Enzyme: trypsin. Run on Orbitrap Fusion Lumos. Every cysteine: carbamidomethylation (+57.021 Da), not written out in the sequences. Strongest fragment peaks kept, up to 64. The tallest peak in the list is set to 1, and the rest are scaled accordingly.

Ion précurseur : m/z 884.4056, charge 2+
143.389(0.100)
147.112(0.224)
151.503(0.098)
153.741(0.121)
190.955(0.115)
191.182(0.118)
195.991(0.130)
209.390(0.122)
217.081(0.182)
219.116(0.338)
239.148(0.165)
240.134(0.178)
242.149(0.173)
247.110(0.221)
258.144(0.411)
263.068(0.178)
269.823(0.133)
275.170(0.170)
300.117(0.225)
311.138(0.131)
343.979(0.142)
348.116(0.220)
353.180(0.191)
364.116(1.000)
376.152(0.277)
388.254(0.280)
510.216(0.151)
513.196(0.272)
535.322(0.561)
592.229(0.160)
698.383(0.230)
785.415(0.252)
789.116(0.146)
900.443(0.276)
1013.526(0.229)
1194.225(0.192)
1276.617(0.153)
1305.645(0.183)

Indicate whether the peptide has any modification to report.
Yes. Modification entry: oxidation on M3.

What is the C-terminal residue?
Lysine, written K.

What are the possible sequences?
TDM(+15.99)VEYIDSYFLQK (high, 99%)

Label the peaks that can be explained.
  147.112 y1
  275.170 y2
  388.254 y3
  535.322 y4
  698.383 y5
  785.415 y6
  900.443 y7
  1013.526 y8
  217.081 b2
  364.116 b3
  592.229 b5
  258.144 y2-NH3
  300.117 b3-CH4SO
  219.116 internal-M(+15.99)V-CO
  242.149 internal-LQ
  247.110 internal-M(+15.99)V
  263.068 internal-DM(+15.99)
  311.138 internal-YF
  376.152 internal-M(+15.99)VE
  513.196 internal-DSYF

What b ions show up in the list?
b2, b3 and b5.

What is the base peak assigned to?
It is b3 at m/z 364.116: the first 3 residues (TDM), charge 1+.

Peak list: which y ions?
y1, y2, y3, y4, y5, y6, y7 and y8.

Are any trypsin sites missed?
None were missed.